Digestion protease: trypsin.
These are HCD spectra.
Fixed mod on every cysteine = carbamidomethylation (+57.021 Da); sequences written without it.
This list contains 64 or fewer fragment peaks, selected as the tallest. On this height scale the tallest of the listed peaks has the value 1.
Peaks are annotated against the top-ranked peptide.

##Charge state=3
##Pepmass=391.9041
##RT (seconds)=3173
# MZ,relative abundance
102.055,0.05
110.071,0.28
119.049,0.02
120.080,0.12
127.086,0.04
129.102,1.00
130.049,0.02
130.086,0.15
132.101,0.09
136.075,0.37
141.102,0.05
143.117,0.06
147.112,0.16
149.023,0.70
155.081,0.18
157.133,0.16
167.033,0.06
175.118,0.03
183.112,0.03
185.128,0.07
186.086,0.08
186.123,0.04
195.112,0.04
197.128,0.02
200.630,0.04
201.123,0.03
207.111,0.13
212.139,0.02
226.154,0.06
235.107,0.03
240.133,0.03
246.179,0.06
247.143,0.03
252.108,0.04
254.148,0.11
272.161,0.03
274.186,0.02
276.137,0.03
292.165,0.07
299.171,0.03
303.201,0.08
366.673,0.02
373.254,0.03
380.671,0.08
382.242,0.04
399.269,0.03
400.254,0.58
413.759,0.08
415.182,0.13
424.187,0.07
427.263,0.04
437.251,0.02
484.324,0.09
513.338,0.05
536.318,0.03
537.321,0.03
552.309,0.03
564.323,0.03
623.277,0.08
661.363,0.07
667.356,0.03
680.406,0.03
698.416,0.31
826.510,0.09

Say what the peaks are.
ion	m/z
y_1-H2O	129.102
y_1-NH3	130.086
Imm-Y	136.075
y_1	147.112
a_2	157.133
b_2	185.128
y_4++	200.630
y_2	246.179
PGV internal	254.148
GQI internal	299.171
y_3	303.201
y_4-H2O	382.242
y_4	400.254
y_8++	413.759
KGQI internal	427.263
y_5	513.338
b_6	661.363
y_7	698.416
y_8	826.510

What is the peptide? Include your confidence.
LAYKGQIPGVK, very high